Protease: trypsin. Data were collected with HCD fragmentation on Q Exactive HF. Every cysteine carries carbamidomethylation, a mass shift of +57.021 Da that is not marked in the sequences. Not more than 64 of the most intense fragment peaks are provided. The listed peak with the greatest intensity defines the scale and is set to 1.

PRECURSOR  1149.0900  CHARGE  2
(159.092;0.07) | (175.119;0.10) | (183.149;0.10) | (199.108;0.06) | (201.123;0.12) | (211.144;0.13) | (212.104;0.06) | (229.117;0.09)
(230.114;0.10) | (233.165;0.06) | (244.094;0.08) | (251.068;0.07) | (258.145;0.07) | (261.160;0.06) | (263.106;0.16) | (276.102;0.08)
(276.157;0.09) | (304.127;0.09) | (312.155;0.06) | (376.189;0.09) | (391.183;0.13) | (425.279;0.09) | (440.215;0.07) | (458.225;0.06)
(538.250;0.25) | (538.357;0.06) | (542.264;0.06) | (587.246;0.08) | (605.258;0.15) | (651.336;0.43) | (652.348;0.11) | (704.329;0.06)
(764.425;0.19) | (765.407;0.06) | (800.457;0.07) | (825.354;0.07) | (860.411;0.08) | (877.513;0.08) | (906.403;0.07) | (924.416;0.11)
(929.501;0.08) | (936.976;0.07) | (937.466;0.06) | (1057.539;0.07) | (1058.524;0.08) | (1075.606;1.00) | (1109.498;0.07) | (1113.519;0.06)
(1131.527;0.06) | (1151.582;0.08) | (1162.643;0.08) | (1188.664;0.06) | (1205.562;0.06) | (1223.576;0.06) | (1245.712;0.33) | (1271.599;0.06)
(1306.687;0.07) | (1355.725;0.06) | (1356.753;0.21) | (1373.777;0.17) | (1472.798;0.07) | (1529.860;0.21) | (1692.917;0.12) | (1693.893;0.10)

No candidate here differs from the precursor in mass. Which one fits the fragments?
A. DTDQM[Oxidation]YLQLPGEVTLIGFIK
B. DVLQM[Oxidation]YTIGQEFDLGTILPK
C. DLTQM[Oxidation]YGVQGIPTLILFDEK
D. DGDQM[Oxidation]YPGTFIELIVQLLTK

The answer is DLTQM[Oxidation]YGVQGIPTLILFDEK, option C. Matched ions (b and y): 0 for A, 0 for B, 17 for C and 0 for D.

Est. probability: 99%
Matched peaks: 276.157 (y2), 391.183 (y3), 538.250 (y4), 651.336 (y5), 764.425 (y6), 877.513 (y7), 1075.606 (y9), 1245.712 (y11), 1373.777 (y12), 1529.860 (y14), 1692.917 (y15), 229.117 (b2), 458.225 (b4), 605.258 (b5), 825.354 (b7), 924.416 (b8), 1109.498 (b10), 258.145 (y2-H2O), 1356.753 (y12-NH3), 312.155 (b3-H2O), 440.215 (b4-H2O), 587.246 (b5-H2O), 704.329 (b6-CH4SO), 860.411 (b8-CH4SO), 906.403 (b8-H2O), 1205.562 (b11-NH3), 201.123 (a2), 183.149 (int. IP-CO), 199.108 (int. PT), 211.144 (int. IP), 212.104 (int. TQ-H2O), 230.114 (int. TQ), 233.165 (int. LF-CO), 261.160 (int. LF), 276.102 (int. QM[Oxidation]), 376.189 (int. LFD), 425.279 (int. IPTL), 538.357 (int. PTLIL)